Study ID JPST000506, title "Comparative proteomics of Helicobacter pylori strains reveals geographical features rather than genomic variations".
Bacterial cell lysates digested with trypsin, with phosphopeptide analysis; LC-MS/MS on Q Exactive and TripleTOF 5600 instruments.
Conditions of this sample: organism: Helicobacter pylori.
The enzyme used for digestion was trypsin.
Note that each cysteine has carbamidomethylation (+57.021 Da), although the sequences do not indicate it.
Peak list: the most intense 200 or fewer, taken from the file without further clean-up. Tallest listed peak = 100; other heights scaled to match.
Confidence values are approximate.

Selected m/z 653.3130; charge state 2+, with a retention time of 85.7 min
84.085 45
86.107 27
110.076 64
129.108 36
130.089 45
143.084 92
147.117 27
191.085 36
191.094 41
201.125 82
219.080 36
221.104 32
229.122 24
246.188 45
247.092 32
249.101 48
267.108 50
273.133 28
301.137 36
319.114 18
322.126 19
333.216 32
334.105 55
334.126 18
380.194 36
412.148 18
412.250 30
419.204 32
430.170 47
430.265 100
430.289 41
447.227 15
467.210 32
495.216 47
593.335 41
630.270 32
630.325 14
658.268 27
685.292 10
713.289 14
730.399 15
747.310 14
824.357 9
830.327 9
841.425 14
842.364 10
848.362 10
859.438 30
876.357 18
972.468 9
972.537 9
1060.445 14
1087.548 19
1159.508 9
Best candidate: SMDIEHYPSVK
Probability correct: 99%
PTMs: none | Chemical formula: C57H88N14O19S | Bond coverage: 9 of 10 | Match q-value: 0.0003 | Order not fixed by the main ion series: S1-M2
Identified fragments:
* 130.09 = y(1)-NH3
* 191.09 = a(2)
* 219.08 = b(2)
* 333.22 = y(3)
* 334.11 = b(3)
* 380.19 = int(IEH)
* 412.25 = y(4)-H2O
* 430.17 = int(EHY)
* 430.27 = y(4)
* 447.23 = int(YPSV)
* 593.34 = y(5)
* 713.29 = b(6)
* 730.40 = y(6)
* 841.43 = y(7)-H2O
* 848.36 = a(7)
* 859.44 = y(7)
* 876.36 = b(7)
* 972.54 = y(8)
* 1060.45 = b(9)
* 1087.55 = y(9)
* 1159.51 = b(10)